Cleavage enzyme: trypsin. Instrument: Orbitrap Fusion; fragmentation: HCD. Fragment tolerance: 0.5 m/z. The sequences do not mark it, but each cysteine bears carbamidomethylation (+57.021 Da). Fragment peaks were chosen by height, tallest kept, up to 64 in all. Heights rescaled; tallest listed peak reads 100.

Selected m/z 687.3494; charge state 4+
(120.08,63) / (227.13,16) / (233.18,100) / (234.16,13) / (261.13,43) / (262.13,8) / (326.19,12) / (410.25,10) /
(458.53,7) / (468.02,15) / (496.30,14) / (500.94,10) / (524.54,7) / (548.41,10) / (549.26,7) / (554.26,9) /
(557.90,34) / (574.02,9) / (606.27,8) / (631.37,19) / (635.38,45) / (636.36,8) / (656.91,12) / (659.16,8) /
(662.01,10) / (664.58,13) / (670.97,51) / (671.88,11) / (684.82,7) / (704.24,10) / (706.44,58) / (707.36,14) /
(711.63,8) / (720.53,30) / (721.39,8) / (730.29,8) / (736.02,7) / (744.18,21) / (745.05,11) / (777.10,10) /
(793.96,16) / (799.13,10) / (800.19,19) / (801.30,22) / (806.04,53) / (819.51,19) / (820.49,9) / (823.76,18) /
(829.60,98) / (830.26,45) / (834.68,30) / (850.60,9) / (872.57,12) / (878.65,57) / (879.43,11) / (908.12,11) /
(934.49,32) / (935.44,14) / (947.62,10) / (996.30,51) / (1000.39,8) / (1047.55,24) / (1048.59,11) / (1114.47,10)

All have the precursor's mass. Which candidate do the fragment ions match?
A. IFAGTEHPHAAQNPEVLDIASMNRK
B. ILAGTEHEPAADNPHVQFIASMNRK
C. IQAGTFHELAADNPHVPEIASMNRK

Pick A, IFAGTEHPHAAQNPEVLDIASMNRK. Matches (b and y ions) = 25 for A, 10 for B and 11 for C.

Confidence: near certain, 99%
Ions assigned:
120.08 → F immonium
233.18 → a2
261.13 → b2
410.25 → y7++
468.02 → y8++
524.54 → y9++
548.41 → y4
574.02 → y10++
635.38 → y5
636.36 → y5 13C
664.58 → y18+++
706.44 → y6
707.36 → y6 13C
744.18 → y13++
799.13 → y14-H2O++
806.04 → y22+++
819.51 → y7
820.49 → y7 13C
829.60 → y23+++
850.60 → b16++
878.65 → y24+++ or y16++
934.49 → y8
935.44 → y8 13C
947.62 → y17++
996.30 → y18++
1047.55 → y9
1048.59 → y9 13C
1114.47 → b11-H2O